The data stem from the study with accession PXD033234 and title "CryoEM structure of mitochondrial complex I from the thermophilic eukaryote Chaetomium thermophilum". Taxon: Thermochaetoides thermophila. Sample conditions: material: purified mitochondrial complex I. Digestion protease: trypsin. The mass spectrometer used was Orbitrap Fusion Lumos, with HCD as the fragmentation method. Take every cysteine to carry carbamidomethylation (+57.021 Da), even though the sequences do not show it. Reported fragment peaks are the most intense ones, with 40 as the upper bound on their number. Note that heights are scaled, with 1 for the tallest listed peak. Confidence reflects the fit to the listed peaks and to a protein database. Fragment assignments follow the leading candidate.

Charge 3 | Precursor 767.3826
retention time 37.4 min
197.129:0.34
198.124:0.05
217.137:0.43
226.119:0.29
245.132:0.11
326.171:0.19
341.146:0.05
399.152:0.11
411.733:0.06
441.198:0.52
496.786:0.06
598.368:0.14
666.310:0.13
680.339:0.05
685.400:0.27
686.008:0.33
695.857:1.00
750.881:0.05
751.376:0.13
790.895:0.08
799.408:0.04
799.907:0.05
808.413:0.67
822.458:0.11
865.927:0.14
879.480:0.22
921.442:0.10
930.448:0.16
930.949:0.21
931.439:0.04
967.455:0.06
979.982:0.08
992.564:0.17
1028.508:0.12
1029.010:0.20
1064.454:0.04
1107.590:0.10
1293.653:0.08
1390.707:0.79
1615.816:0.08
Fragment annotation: 197.129: int. PV; 198.124: int. PQ-CO; 217.137: a2; 226.119: int. PQ; 245.132: b2; 326.171: int. PVE; 341.146: int. DPQ; 399.152: int. PGED; 411.733: y8(2+); 441.198: int. PVED; 496.786: y10(2+); 598.368: y6; 666.310: int. PVEDPQ; 685.400: y7; 686.008: y20(3+); 695.857: y14(2+); 750.881: y15-H2O(2+); 751.376: y15-NH3(2+); 799.408: y16-H2O(2+); 799.907: y16-NH3(2+); 808.413: y16(2+); 822.458: y8; 865.927: y17(2+); 879.480: y9; 921.442: y18-H2O(2+); 930.448: y18(2+); 930.949: y18(2+) 13C; 979.982: y19(2+); 992.564: y10; 1028.508: y20(2+); 1029.010: y20(2+) 13C; 1107.590: y11; 1293.653: y13; 1390.707: y14; 1615.816: y16
Ranking:
#1 MLPVEDPQPGEDLGHSGGPLVR, 99%
Modified residues: none | Chemical formula: C99H158N28O33S | Calculated monoisotopic mass: 2299.1267 Da | Precursor error: -0.3 ppm | Explained intensity: 96% | Protein: Pantoate--beta-alanine ligase (CTHT_0031170, G0S4J3) | Residues: 324-345 | Neutral mass: 2299.126 Da | Stretches of unproven order: M1-L2, P7-Q8, G10-E11, G17-R22